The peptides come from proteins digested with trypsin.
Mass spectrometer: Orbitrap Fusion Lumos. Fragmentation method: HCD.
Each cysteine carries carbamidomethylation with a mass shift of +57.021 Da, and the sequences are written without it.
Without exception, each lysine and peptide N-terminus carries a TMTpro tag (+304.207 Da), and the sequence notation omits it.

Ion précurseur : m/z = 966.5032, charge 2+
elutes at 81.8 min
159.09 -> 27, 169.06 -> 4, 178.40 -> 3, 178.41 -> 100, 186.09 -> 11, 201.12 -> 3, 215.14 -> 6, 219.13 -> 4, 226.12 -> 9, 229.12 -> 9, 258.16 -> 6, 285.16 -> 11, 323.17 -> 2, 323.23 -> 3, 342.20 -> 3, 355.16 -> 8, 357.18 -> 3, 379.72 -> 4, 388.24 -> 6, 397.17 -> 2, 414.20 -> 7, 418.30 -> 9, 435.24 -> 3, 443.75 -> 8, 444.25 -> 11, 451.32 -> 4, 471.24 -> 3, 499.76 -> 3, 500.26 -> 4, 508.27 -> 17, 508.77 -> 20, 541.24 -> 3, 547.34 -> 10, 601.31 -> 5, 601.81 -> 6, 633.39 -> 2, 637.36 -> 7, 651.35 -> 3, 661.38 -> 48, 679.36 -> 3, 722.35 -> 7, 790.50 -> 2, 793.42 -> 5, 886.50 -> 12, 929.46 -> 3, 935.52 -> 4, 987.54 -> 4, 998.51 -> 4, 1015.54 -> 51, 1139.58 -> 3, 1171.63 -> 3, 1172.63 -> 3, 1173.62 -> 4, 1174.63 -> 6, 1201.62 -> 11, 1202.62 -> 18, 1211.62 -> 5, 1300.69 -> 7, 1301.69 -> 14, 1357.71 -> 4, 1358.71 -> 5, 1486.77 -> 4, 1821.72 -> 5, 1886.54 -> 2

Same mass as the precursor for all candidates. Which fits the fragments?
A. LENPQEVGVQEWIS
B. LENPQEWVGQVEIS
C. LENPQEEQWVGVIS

The answer is B. Matching the b and y ions to the spectrum gives 7 for A, 9 for B and 6 for C.

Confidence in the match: secure
Peak identities: [(219.13, "y2"), (418.30, "b1"), (547.34, "b2"), (661.38, "b3"), (886.50, "b5"), (1015.54, "b6"), (1201.62, "b7"), (1300.69, "b8"), (1357.71, "b9"), (201.12, "y2-H2O"), (998.51, "b6-NH3"), (633.39, "a3"), (987.54, "a6"), (1173.62, "a7"), (285.16, "VGQ internal"), (342.20, "VEI internal"), (355.16, "PQE internal"), (357.18, "QVE internal"), (414.20, "GQVE internal"), (471.24, "WVGQ internal"), (541.24, "PQEW internal"), (159.09, "imm W"), (1358.71, "b9 isotope")]